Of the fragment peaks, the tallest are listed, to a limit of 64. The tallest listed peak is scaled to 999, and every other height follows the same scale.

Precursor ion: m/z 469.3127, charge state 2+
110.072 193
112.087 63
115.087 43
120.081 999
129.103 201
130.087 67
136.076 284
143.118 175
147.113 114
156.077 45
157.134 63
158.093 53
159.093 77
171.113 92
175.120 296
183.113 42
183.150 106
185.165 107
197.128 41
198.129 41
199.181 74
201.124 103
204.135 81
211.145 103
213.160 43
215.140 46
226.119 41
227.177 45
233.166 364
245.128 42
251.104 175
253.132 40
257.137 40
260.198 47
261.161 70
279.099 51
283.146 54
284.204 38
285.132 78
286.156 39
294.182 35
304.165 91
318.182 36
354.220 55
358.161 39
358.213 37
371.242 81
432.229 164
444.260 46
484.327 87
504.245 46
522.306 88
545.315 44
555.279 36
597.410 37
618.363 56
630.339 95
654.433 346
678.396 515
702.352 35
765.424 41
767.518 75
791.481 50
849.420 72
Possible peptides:
* GLIGILPVR (high)
Formula: C44H80N12O10
Theoretical neutral mass: 936.6120 Da
Bonds covered: 6 of 8
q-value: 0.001
Measured neutral mass: 936.611 Da
Stretches of unproven order: G1-L2, P7-V8
Fragment matches:
  175.120 y1
  371.242 y3
  484.327 y4
  597.410 y5
  654.433 y6
  767.518 y7
  171.113 b2
  158.093 y1-NH3
  143.118 a2
  112.087 R-NH3 immonium

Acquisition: Protein digestion was performed with trypsin. How were the ions fragmented? By HCD.